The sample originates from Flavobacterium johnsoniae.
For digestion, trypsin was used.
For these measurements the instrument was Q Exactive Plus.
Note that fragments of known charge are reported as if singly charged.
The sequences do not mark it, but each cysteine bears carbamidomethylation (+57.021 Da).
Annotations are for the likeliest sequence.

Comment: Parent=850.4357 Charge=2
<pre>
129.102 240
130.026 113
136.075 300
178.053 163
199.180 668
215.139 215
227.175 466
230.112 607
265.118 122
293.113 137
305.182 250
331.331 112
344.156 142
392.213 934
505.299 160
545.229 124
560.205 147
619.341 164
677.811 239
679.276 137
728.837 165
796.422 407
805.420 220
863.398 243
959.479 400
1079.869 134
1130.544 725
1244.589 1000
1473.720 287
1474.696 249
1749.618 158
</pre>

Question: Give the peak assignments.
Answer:
129.10  y1-H2O
136.08  immonium Y
199.18  a2
215.14  internal LT
227.18  b2
230.11  internal TQ
305.18  y3
344.16  internal TQN
392.21  y4
505.30  y5
728.84  y13-NH3^2
796.42  y7
959.48  y8
1130.54  y10
1244.59  y11

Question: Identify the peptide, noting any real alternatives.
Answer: ILTQNGNYYQISGTK (99%)

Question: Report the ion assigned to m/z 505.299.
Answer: The identity of the m/z 505.299 peak is y5: the last 5 residues (ISGTK), charge 1+.

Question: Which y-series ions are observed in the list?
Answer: y3, y4, y5, y7, y8, y10 and y11.